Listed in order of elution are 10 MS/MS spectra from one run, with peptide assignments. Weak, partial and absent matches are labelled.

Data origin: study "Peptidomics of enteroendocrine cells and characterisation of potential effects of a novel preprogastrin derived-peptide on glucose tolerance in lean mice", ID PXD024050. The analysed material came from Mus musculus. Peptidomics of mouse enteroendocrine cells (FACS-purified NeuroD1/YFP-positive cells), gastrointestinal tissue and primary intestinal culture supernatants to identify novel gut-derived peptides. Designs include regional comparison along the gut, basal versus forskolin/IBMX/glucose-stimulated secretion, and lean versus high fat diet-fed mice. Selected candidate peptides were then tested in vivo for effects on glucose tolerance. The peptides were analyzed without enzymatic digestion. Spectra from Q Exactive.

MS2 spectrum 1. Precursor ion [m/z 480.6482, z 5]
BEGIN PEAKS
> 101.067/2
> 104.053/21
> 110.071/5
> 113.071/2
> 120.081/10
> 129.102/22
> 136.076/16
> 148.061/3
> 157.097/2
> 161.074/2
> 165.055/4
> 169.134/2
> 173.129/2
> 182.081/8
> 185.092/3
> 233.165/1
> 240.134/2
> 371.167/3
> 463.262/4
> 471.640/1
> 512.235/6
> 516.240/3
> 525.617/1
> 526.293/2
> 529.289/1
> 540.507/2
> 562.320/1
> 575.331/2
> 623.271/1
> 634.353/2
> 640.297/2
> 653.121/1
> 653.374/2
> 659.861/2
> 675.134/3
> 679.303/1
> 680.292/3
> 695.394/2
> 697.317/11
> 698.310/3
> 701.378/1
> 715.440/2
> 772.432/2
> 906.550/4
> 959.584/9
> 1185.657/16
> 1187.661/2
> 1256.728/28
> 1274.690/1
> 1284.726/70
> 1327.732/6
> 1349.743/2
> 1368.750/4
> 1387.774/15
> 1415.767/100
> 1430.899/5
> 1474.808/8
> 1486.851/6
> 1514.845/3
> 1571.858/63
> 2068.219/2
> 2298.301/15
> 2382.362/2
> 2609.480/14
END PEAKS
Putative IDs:
1. PSIVGRPRHQGVMVGMGQKDSY, probable, 90%
Elemental formula: C102H167N33O30S2 | Intensity explained: 70% | Bonds covered: 10 of 21
Assignments:
BEGIN PEAKS
> 101.067/2 ?
> 104.053/21 imm M
> 110.071/5 imm H
> 113.071/2 ?
> 120.081/10 ?
> 129.102/22 ?
> 136.076/16 imm Y
> 148.061/3 ?
> 157.097/2 a2
> 161.074/2 ?
> 165.055/4 ?
> 169.134/2 ?
> 173.129/2 ?
> 182.081/8 y1
> 185.092/3 b2
> 233.165/1 ?
> 240.134/2 ?
> 371.167/3 ?
> 463.262/4 ?
> 471.640/1 ?
> 512.235/6 y4
> 516.240/3 ?
> 525.617/1 ?
> 526.293/2 ?
> 529.289/1 ?
> 540.507/2 ?
> 562.320/1 ?
> 575.331/2 ?
> 623.271/1 y5-NH3
> 634.353/2 b12-NH3++
> 640.297/2 y5
> 653.121/1 ?
> 653.374/2 ?
> 659.861/2 ?
> 675.134/3 ?
> 679.303/1 y6-H2O
> 680.292/3 y6-NH3
> 695.394/2 ?
> 697.317/11 y6
> 698.310/3 ?
> 701.378/1 ?
> 715.440/2 ?
> 772.432/2 ?
> 906.550/4 ?
> 959.584/9 ?
> 1185.657/16 b11
> 1187.661/2 ?
> 1256.728/28 a12
> 1274.690/1 ?
> 1284.726/70 b12
> 1327.732/6 ?
> 1349.743/2 ?
> 1368.750/4 ?
> 1387.774/15 a13
> 1415.767/100 b13
> 1430.899/5 ?
> 1474.808/8 ?
> 1486.851/6 a14
> 1514.845/3 b14
> 1571.858/63 b15
> 2068.219/2 ?
> 2298.301/15 ?
> 2382.362/2 ?
> 2609.480/14 ?
END PEAKS

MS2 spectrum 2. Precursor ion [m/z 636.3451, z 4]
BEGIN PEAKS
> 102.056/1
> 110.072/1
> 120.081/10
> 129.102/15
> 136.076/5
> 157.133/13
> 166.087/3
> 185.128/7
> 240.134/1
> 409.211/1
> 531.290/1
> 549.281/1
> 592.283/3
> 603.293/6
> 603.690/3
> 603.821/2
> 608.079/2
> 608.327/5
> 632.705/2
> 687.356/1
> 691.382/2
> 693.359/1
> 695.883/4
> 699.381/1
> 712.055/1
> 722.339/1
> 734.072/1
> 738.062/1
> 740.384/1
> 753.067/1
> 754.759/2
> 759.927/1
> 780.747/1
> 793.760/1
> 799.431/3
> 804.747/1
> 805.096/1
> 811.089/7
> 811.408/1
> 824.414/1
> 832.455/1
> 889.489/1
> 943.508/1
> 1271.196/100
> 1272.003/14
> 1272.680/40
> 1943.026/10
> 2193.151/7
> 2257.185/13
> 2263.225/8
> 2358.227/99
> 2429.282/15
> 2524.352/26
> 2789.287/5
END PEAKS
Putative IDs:
1. LATGEKGFGYKNSKFHRVIKDF, confident, 99%
Elemental formula: C118H180N32O31 | Intensity explained: 42% | Bonds covered: 12 of 21 | Protein: Peptidyl-prolyl cis-trans isomerase B (Ppib, P24369)
Assignments:
BEGIN PEAKS
> 102.056/1 imm E
> 110.072/1 imm H
> 120.081/10 imm F
> 129.102/15 ?
> 136.076/5 imm Y
> 157.133/13 a2
> 166.087/3 y1
> 185.128/7 b2
> 240.134/1 ?
> 409.211/1 y3
> 531.290/1 y8++
> 549.281/1 ?
> 592.283/3 ?
> 603.293/6 ?
> 603.690/3 ?
> 603.821/2 ?
> 608.079/2 ?
> 608.327/5 ?
> 632.705/2 ?
> 687.356/1 ?
> 691.382/2 ?
> 693.359/1 ?
> 695.883/4 y11++
> 699.381/1 ?
> 712.055/1 b19+++
> 722.339/1 ?
> 734.072/1 y18+++
> 738.062/1 ?
> 740.384/1 ?
> 753.067/1 y19+++
> 754.759/2 b20+++
> 759.927/1 y12++
> 780.747/1 ?
> 793.760/1 ?
> 799.431/3 ?
> 804.747/1 ?
> 805.096/1 ?
> 811.089/7 ?
> 811.408/1 ?
> 824.414/1 ?
> 832.455/1 y13-H2O++
> 889.489/1 ?
> 943.508/1 y15++
> 1271.196/100 ?
> 1272.003/14 ?
> 1272.680/40 ?
> 1943.026/10 y16
> 2193.151/7 ?
> 2257.185/13 y19
> 2263.225/8 ?
> 2358.227/99 y20
> 2429.282/15 y21
> 2524.352/26 ?
> 2789.287/5 ?
END PEAKS

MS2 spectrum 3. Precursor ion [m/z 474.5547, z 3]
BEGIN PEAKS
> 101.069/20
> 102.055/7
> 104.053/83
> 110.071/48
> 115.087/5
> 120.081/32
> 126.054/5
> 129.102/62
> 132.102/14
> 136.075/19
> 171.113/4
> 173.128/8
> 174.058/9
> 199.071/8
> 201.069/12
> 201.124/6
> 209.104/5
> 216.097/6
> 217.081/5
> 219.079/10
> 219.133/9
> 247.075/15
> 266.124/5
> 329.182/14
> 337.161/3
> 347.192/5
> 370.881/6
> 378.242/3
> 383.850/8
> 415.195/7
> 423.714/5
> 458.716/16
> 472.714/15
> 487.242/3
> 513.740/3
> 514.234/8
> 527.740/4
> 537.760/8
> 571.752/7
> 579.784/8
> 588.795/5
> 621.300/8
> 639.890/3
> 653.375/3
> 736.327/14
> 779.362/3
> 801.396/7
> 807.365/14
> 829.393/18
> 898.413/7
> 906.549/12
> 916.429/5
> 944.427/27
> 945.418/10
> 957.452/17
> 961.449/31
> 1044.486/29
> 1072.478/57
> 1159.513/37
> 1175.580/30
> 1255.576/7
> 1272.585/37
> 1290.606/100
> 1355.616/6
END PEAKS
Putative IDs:
1. MDTTFRDAHQSL, confident, 99%
Elemental formula: C59H92N18O21S | Intensity explained: 44% | Bonds covered: 6 of 11
Assignments:
BEGIN PEAKS
> 101.069/20 ?
> 102.055/7 ?
> 104.053/83 imm M
> 110.071/48 imm H
> 115.087/5 ?
> 120.081/32 imm F
> 126.054/5 ?
> 129.102/62 ?
> 132.102/14 y1
> 136.075/19 ?
> 171.113/4 ?
> 173.128/8 ?
> 174.058/9 ?
> 199.071/8 DT-H2O internal
> 201.069/12 ?
> 201.124/6 y2-H2O
> 209.104/5 AH internal
> 216.097/6 QS internal
> 217.081/5 DT internal
> 219.079/10 a2
> 219.133/9 y2
> 247.075/15 b2
> 266.124/5 HQ internal
> 329.182/14 y3-H2O
> 337.161/3 AHQ internal
> 347.192/5 y3
> 370.881/6 ?
> 378.242/3 ?
> 383.850/8 ?
> 415.195/7 ?
> 423.714/5 ?
> 458.716/16 ?
> 472.714/15 ?
> 487.242/3 y8++
> 513.740/3 ?
> 514.234/8 ?
> 527.740/4 ?
> 537.760/8 ?
> 571.752/7 ?
> 579.784/8 y10-NH3++
> 588.795/5 ?
> 621.300/8 ?
> 639.890/3 ?
> 653.375/3 ?
> 736.327/14 ?
> 779.362/3 ?
> 801.396/7 ?
> 807.365/14 ?
> 829.393/18 ?
> 898.413/7 ?
> 906.549/12 ?
> 916.429/5 ?
> 944.427/27 ?
> 945.418/10 ?
> 957.452/17 ?
> 961.449/31 ?
> 1044.486/29 ?
> 1072.478/57 ?
> 1159.513/37 ?
> 1175.580/30 y10
> 1255.576/7 ?
> 1272.585/37 y11-H2O
> 1290.606/100 y11
> 1355.616/6 ?
END PEAKS

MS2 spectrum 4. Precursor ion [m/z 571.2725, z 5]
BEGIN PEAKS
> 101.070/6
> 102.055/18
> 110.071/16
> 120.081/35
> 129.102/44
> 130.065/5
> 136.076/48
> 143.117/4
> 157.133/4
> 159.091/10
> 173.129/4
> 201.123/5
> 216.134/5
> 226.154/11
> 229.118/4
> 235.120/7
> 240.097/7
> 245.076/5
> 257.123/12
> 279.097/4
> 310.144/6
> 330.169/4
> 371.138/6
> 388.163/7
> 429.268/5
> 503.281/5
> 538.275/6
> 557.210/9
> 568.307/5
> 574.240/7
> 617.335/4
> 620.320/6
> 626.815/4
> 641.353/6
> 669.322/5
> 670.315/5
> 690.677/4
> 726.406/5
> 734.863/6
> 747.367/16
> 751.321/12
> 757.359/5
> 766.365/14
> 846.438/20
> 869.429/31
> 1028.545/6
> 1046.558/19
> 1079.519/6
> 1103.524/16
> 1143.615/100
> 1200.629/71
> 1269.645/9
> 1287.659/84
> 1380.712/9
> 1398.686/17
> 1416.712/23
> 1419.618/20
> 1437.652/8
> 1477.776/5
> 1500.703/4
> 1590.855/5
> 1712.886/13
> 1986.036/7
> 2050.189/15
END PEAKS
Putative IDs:
1. [Gln->pyro-Glu]-QQMW[Oxidation]ISKQEYDESGPSIVHRKC[Carbamidomethyl]F, possible, 50%
2. [Gln->pyro-Glu]-QQM[Oxidation]WISKQEYDESGPSIVHRKC[Carbamidomethyl]F, possible, 40%
Localization is not certain.
Assignments (first sequence):
BEGIN PEAKS
> 101.070/6 imm Q
> 102.055/18 imm E
> 110.071/16 imm H
> 120.081/35 imm F
> 129.102/44 ?
> 130.065/5 ?
> 136.076/48 imm Y
> 143.117/4 ?
> 157.133/4 ?
> 159.091/10 imm W
> 173.129/4 IS-CO internal
> 201.123/5 IS internal
> 216.134/5 SK internal
> 226.154/11 ?
> 229.118/4 ?
> 235.120/7 ?
> 240.097/7 b2
> 245.076/5 DE internal
> 257.123/12 ?
> 279.097/4 YD internal
> 310.144/6 ?
> 330.169/4 ?
> 371.138/6 b3
> 388.163/7 ?
> 429.268/5 ?
> 503.281/5 ?
> 538.275/6 ?
> 557.210/9 ?
> 568.307/5 ?
> 574.240/7 ?
> 617.335/4 ?
> 620.320/6 ?
> 626.815/4 ?
> 641.353/6 ?
> 669.322/5 ?
> 670.315/5 ?
> 690.677/4 ?
> 726.406/5 ?
> 734.863/6 ?
> 747.367/16 y5
> 751.321/12 ?
> 757.359/5 y13-H2O++
> 766.365/14 y13++
> 846.438/20 y6
> 869.429/31 ?
> 1028.545/6 y8-H2O
> 1046.558/19 y8
> 1079.519/6 ?
> 1103.524/16 ?
> 1143.615/100 y9
> 1200.629/71 y10
> 1269.645/9 y11-H2O
> 1287.659/84 y11
> 1380.712/9 ?
> 1398.686/17 y12-H2O
> 1416.712/23 y12
> 1419.618/20 ?
> 1437.652/8 ?
> 1477.776/5 ?
> 1500.703/4 ?
> 1590.855/5 ?
> 1712.886/13 ?
> 1986.036/7 ?
> 2050.189/15 ?
END PEAKS

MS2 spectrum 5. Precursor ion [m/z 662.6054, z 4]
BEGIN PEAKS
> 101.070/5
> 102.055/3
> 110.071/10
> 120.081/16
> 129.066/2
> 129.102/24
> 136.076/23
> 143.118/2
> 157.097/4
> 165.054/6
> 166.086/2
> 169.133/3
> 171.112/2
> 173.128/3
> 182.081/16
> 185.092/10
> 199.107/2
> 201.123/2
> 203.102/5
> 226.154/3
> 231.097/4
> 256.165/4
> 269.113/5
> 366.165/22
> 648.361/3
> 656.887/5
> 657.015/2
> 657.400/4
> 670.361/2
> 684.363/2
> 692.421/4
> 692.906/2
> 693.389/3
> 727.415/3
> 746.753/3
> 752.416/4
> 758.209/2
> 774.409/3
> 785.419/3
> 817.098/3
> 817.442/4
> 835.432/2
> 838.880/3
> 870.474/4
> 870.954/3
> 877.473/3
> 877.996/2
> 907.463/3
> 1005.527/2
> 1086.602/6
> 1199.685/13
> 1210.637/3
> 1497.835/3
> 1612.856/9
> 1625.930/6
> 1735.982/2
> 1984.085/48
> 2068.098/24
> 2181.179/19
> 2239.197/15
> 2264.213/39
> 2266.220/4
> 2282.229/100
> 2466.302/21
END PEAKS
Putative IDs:
1. VGVFKNGRVEIIANDQGNRITPSY, confident, 99%
Elemental formula: C116H187N35O36 | Intensity explained: 65% | Bonds covered: 11 of 23 | Protein: Endoplasmic reticulum chaperone BiP (Hspa5, P20029)
Assignments:
BEGIN PEAKS
> 101.070/5 imm Q
> 102.055/3 imm E
> 110.071/10 ?
> 120.081/16 imm F
> 129.066/2 ?
> 129.102/24 a2
> 136.076/23 imm Y
> 143.118/2 ?
> 157.097/4 b2
> 165.054/6 ?
> 166.086/2 ?
> 169.133/3 ?
> 171.112/2 TP-CO internal
> 173.128/3 ?
> 182.081/16 y1
> 185.092/10 PS internal
> 199.107/2 TP internal
> 201.123/2 ?
> 203.102/5 ?
> 226.154/3 ?
> 231.097/4 ?
> 256.165/4 b3
> 269.113/5 y2
> 366.165/22 y3
> 648.361/3 ?
> 656.887/5 b12++
> 657.015/2 ?
> 657.400/4 ?
> 670.361/2 ?
> 684.363/2 ?
> 692.421/4 ?
> 692.906/2 ?
> 693.389/3 ?
> 727.415/3 ?
> 746.753/3 ?
> 752.416/4 ?
> 758.209/2 ?
> 774.409/3 ?
> 785.419/3 ?
> 817.098/3 ?
> 817.442/4 ?
> 835.432/2 ?
> 838.880/3 ?
> 870.474/4 ?
> 870.954/3 ?
> 877.473/3 ?
> 877.996/2 ?
> 907.463/3 y8
> 1005.527/2 ?
> 1086.602/6 b10
> 1199.685/13 b11
> 1210.637/3 ?
> 1497.835/3 ?
> 1612.856/9 ?
> 1625.930/6 ?
> 1735.982/2 ?
> 1984.085/48 ?
> 2068.098/24 b19
> 2181.179/19 b20
> 2239.197/15 ?
> 2264.213/39 b21-H2O
> 2266.220/4 ?
> 2282.229/100 b21
> 2466.302/21 b23
END PEAKS

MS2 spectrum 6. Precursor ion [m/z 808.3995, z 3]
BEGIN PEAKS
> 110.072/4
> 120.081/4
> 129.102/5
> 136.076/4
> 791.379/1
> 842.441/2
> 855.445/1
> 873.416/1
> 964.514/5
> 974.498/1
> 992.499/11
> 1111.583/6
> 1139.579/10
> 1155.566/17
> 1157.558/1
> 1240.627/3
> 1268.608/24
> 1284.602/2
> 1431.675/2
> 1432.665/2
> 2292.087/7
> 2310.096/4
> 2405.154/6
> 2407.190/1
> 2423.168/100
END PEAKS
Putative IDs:
1. [Gln->pyro-Glu]-QRAKVAMSHFEPSEYIRYDL, probable, 90%
Elemental formula: C109H163N29O32S | Intensity explained: 91% | Bonds covered: 6 of 19 | Protein: Aconitate hydratase, mitochondrial (Aco2, Q99KI0)
Assignments:
BEGIN PEAKS
> 110.072/4 imm H
> 120.081/4 imm F
> 129.102/5 ?
> 136.076/4 imm Y
> 791.379/1 b14++
> 842.441/2 y6
> 855.445/1 b8
> 873.416/1 ?
> 964.514/5 a9
> 974.498/1 b9-H2O
> 992.499/11 b9
> 1111.583/6 a10
> 1139.579/10 b10
> 1155.566/17 y9
> 1157.558/1 ?
> 1240.627/3 a11
> 1268.608/24 b11
> 1284.602/2 y10
> 1431.675/2 y11
> 1432.665/2 ?
> 2292.087/7 b19
> 2310.096/4 ?
> 2405.154/6 ?
> 2407.190/1 ?
> 2423.168/100 p
END PEAKS

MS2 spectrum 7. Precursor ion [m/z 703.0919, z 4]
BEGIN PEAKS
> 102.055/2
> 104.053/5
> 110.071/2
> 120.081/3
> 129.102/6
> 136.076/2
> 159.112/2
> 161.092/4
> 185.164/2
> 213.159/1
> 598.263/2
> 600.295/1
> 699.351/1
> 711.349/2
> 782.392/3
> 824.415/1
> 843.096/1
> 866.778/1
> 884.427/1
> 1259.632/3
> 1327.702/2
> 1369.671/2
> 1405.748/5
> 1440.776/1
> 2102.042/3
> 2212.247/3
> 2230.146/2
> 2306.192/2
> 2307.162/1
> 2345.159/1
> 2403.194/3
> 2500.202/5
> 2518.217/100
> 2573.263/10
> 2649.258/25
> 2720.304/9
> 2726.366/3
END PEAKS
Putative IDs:
1. [Acetyl]-MDKNELVQKAKLAEQAERYDDMAA, probable, 90%
Elemental formula: C118H193N33O42S2 | Intensity explained: 73% | Bonds covered: 6 of 23
Assignments:
BEGIN PEAKS
> 102.055/2 imm E
> 104.053/5 imm M
> 110.071/2 ?
> 120.081/3 ?
> 129.102/6 ?
> 136.076/2 imm Y
> 159.112/2 ?
> 161.092/4 y2
> 185.164/2 LV-CO internal
> 213.159/1 LV internal
> 598.263/2 ?
> 600.295/1 ?
> 699.351/1 ?
> 711.349/2 ?
> 782.392/3 ?
> 824.415/1 ?
> 843.096/1 ?
> 866.778/1 ?
> 884.427/1 ?
> 1259.632/3 ?
> 1327.702/2 b11
> 1369.671/2 ?
> 1405.748/5 ?
> 1440.776/1 b12
> 2102.042/3 ?
> 2212.247/3 ?
> 2230.146/2 ?
> 2306.192/2 ?
> 2307.162/1 ?
> 2345.159/1 ?
> 2403.194/3 b20
> 2500.202/5 b21-H2O
> 2518.217/100 b21
> 2573.263/10 ?
> 2649.258/25 b22
> 2720.304/9 b23
> 2726.366/3 ?
END PEAKS

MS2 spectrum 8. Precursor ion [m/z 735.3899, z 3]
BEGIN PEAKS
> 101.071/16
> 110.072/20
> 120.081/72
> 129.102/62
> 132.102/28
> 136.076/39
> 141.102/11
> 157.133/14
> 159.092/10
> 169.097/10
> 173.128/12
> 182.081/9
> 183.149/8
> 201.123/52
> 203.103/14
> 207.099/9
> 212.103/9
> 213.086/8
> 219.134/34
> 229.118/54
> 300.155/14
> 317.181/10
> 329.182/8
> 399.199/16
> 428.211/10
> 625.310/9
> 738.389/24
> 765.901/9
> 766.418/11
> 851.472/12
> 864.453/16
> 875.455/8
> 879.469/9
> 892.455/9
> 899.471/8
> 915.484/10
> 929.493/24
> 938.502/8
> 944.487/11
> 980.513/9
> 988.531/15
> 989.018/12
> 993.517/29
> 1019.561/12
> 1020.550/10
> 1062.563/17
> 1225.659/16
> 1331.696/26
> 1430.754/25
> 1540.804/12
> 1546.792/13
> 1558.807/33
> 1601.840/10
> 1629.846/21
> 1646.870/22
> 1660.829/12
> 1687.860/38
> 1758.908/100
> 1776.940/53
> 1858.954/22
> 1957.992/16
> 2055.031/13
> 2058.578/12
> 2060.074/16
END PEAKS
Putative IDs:
1. VEAQPNVDKLVEDHLAVQSL, probable, 90%
Elemental formula: C96H158N26O33 | Intensity explained: 45% | Bonds covered: 9 of 19 | Protein: 2-oxoglutarate dehydrogenase complex component E1 (Ogdh, Q60597)
Assignments:
BEGIN PEAKS
> 101.071/16 imm Q
> 110.072/20 imm H
> 120.081/72 ?
> 129.102/62 ?
> 132.102/28 y1
> 136.076/39 ?
> 141.102/11 ?
> 157.133/14 ?
> 159.092/10 ?
> 169.097/10 ?
> 173.128/12 ?
> 182.081/9 ?
> 183.149/8 ?
> 201.123/52 a2
> 203.103/14 ?
> 207.099/9 ?
> 212.103/9 PN internal
> 213.086/8 ?
> 219.134/34 y2
> 229.118/54 b2
> 300.155/14 b3
> 317.181/10 ?
> 329.182/8 y3-H2O
> 399.199/16 ?
> 428.211/10 b4
> 625.310/9 ?
> 738.389/24 b7
> 765.901/9 ?
> 766.418/11 ?
> 851.472/12 ?
> 864.453/16 y8-H2O
> 875.455/8 ?
> 879.469/9 ?
> 892.455/9 ?
> 899.471/8 ?
> 915.484/10 ?
> 929.493/24 b17++
> 938.502/8 ?
> 944.487/11 y17-NH3++
> 980.513/9 ?
> 988.531/15 y18++
> 989.018/12 ?
> 993.517/29 b18++
> 1019.561/12 ?
> 1020.550/10 ?
> 1062.563/17 ?
> 1225.659/16 ?
> 1331.696/26 ?
> 1430.754/25 ?
> 1540.804/12 ?
> 1546.792/13 ?
> 1558.807/33 ?
> 1601.840/10 ?
> 1629.846/21 ?
> 1646.870/22 ?
> 1660.829/12 ?
> 1687.860/38 b15
> 1758.908/100 b16
> 1776.940/53 y16
> 1858.954/22 ?
> 1957.992/16 ?
> 2055.031/13 b19-H2O
> 2058.578/12 ?
> 2060.074/16 ?
END PEAKS

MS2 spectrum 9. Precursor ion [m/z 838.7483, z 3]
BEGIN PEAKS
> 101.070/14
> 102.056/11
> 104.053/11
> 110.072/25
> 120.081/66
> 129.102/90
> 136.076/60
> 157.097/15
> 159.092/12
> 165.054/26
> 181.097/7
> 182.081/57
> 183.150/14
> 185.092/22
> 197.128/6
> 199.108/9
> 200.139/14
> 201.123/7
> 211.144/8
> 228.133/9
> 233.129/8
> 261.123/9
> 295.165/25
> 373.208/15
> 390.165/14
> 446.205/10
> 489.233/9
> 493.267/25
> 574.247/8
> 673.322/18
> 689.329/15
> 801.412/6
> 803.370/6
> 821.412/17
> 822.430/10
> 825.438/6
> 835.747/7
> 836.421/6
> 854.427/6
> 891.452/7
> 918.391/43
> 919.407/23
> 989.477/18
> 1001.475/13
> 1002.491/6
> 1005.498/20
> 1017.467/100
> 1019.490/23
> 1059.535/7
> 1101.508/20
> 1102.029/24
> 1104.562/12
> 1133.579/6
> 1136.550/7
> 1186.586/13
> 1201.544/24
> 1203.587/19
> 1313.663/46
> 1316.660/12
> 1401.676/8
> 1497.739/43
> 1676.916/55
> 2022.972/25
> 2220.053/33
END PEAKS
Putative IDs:
1. AKMDATANDVPSPYEVKGFPTIY, confident, 99%
Elemental formula: C114H172N26O36S | Intensity explained: 56% | Bonds covered: 11 of 22 | Protein: Protein disulfide-isomerase A3 (Pdia3, P27773)
Assignments:
BEGIN PEAKS
> 101.070/14 ?
> 102.056/11 imm E
> 104.053/11 imm M
> 110.072/25 ?
> 120.081/66 imm F
> 129.102/90 ?
> 136.076/60 imm Y
> 157.097/15 PS-CO internal
> 159.092/12 ?
> 165.054/26 ?
> 181.097/7 PT-H2O internal
> 182.081/57 y1
> 183.150/14 ?
> 185.092/22 PS internal
> 197.128/6 VP internal
> 199.108/9 PT internal
> 200.139/14 b2
> 201.123/7 ?
> 211.144/8 ?
> 228.133/9 ?
> 233.129/8 PY-CO internal
> 261.123/9 PY internal
> 295.165/25 y2
> 373.208/15 ?
> 390.165/14 PYE internal
> 446.205/10 b4
> 489.233/9 PYEV internal
> 493.267/25 y4
> 574.247/8 PSPYE internal
> 673.322/18 ?
> 689.329/15 b7
> 801.412/6 ?
> 803.370/6 b8
> 821.412/17 ?
> 822.430/10 ?
> 825.438/6 y7
> 835.747/7 ?
> 836.421/6 ?
> 854.427/6 ?
> 891.452/7 ?
> 918.391/43 b9
> 919.407/23 ?
> 989.477/18 ?
> 1001.475/13 ?
> 1002.491/6 b19-H2O++
> 1005.498/20 ?
> 1017.467/100 b10
> 1019.490/23 ?
> 1059.535/7 ?
> 1101.508/20 ?
> 1102.029/24 b21-NH3++
> 1104.562/12 ?
> 1133.579/6 ?
> 1136.550/7 ?
> 1186.586/13 ?
> 1201.544/24 b12
> 1203.587/19 ?
> 1313.663/46 y11
> 1316.660/12 ?
> 1401.676/8 ?
> 1497.739/43 y13
> 1676.916/55 ?
> 2022.972/25 ?
> 2220.053/33 b21
END PEAKS

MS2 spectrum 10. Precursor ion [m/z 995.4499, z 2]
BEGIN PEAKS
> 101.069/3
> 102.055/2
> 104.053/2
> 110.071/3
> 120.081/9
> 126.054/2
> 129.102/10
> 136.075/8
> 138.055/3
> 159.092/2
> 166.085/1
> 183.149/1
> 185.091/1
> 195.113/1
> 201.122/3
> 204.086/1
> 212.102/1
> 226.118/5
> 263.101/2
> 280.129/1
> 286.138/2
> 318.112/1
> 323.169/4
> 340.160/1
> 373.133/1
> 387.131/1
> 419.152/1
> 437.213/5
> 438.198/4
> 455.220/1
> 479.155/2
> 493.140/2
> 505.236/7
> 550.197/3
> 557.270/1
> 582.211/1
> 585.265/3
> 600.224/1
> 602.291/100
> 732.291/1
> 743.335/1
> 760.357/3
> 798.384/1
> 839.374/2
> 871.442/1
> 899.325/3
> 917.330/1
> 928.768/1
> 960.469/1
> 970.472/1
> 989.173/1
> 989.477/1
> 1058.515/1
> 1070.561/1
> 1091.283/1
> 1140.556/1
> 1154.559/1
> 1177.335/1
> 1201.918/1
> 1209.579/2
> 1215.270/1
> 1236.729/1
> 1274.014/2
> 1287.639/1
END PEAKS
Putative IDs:
1. MDASYYGEISIGTPPQNF, probable, 90%
Elemental formula: C89H128N20O30S | Intensity explained: 72% | Bonds covered: 8 of 17 | Protein: Gastricsin (Pgc, Q9D7R7)
Assignments:
BEGIN PEAKS
> 101.069/3 imm Q
> 102.055/2 imm E
> 104.053/2 imm M
> 110.071/3 ?
> 120.081/9 imm F
> 126.054/2 ?
> 129.102/10 ?
> 136.075/8 imm Y
> 138.055/3 ?
> 159.092/2 ?
> 166.085/1 y1
> 183.149/1 ?
> 185.091/1 ?
> 195.113/1 PP internal
> 201.122/3 IS internal
> 204.086/1 ?
> 212.102/1 ?
> 226.118/5 PQ internal
> 263.101/2 y2-NH3
> 280.129/1 y2
> 286.138/2 ?
> 318.112/1 b3
> 323.169/4 PPQ internal
> 340.160/1 PQN internal
> 373.133/1 ?
> 387.131/1 b4-H2O
> 419.152/1 ?
> 437.213/5 PPQN internal
> 438.198/4 ?
> 455.220/1 ?
> 479.155/2 ?
> 493.140/2 ?
> 505.236/7 y4
> 550.197/3 b5-H2O
> 557.270/1 ?
> 582.211/1 ?
> 585.265/3 y5-NH3
> 600.224/1 ?
> 602.291/100 y5
> 732.291/1 ?
> 743.335/1 y7-NH3
> 760.357/3 y7
> 798.384/1 ?
> 839.374/2 ?
> 871.442/1 ?
> 899.325/3 b8-H2O
> 917.330/1 b8
> 928.768/1 ?
> 960.469/1 y9
> 970.472/1 ?
> 989.173/1 ?
> 989.477/1 ?
> 1058.515/1 ?
> 1070.561/1 ?
> 1091.283/1 ?
> 1140.556/1 ?
> 1154.559/1 ?
> 1177.335/1 ?
> 1201.918/1 ?
> 1209.579/2 ?
> 1215.270/1 ?
> 1236.729/1 ?
> 1274.014/2 ?
> 1287.639/1 ?
END PEAKS